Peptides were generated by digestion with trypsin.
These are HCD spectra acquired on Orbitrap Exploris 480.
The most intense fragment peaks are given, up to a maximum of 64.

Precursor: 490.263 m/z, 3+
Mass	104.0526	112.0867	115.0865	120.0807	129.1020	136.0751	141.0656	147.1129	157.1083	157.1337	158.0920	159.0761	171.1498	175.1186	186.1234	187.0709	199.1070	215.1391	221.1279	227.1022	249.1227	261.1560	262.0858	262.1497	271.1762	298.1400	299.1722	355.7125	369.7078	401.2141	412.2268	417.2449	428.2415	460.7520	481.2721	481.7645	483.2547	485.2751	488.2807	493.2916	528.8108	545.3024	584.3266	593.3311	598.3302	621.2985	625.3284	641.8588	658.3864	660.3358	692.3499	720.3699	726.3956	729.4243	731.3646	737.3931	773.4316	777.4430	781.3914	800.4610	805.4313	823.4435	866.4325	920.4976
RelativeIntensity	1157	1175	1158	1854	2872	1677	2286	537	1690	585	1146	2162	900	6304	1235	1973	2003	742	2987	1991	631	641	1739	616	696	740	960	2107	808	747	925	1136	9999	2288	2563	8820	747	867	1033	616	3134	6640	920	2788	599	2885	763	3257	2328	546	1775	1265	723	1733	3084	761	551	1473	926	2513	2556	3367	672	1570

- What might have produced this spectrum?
  ADPEAGKAALGALER
ID confidence: secure

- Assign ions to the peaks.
  y13^3 at 428.24; y5 at 545.30; y1 at 175.12; y13^2 at 641.86; y11^2 at 528.81; y12^2 at 593.33; y8 at 800.46; y6 at 658.39; a2 at 159.08; b2 at 187.07; y7 at 729.42; y1-H2O at 157.11; R-NH3 immonium at 112.09; y1-NH3 at 158.09; y3 at 417.24; y4 at 488.28; y12-H2O^2 at 584.33; internal PEAGK at 483.25; internal PEA at 298.14; internal KAA at 271.18; y10^2 at 493.29